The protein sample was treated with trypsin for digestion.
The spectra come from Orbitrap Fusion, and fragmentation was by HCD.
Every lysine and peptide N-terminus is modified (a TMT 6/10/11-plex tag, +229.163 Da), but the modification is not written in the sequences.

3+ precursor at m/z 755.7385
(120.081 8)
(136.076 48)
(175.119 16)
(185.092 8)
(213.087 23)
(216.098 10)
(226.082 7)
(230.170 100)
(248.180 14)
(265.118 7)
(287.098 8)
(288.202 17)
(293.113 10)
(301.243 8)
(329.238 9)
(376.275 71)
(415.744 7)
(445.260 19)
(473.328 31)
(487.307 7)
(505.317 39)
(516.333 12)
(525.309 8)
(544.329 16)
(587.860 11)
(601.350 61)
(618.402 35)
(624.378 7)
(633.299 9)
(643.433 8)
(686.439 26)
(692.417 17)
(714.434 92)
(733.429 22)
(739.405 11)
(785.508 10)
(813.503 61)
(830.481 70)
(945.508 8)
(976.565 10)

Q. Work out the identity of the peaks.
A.
m/z 376.275: y1
m/z 505.317: y2
m/z 618.402: y3
m/z 733.429: y4
m/z 830.481: y5
m/z 415.744: y5 2+
m/z 945.508: y6
m/z 445.260: b2
m/z 544.329: b3
m/z 601.350: b4
m/z 714.434: b5
m/z 813.503: b6
m/z 976.565: b7
m/z 487.307: y2-H2O
m/z 516.333: a3
m/z 686.439: a5
m/z 785.508: a6
m/z 185.092: internal DP-CO
m/z 213.087: internal DP
m/z 216.098: internal NT
m/z 265.118: internal YE-CO
m/z 293.113: internal YE
m/z 136.076: imm(Y)
m/z 230.170: intact tag

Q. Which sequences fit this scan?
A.
  TNVGLVYENTDPDLEK, very strong, 99%

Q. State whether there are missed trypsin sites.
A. Zero missed sites.

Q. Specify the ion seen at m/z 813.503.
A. The peak at m/z 813.503 comes from b6, that is, the first 6 residues (TNVGLV), charge 1+.

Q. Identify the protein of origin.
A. Grik, isoform C (Grik, A0A0B4KHJ0), residues 34 to 49.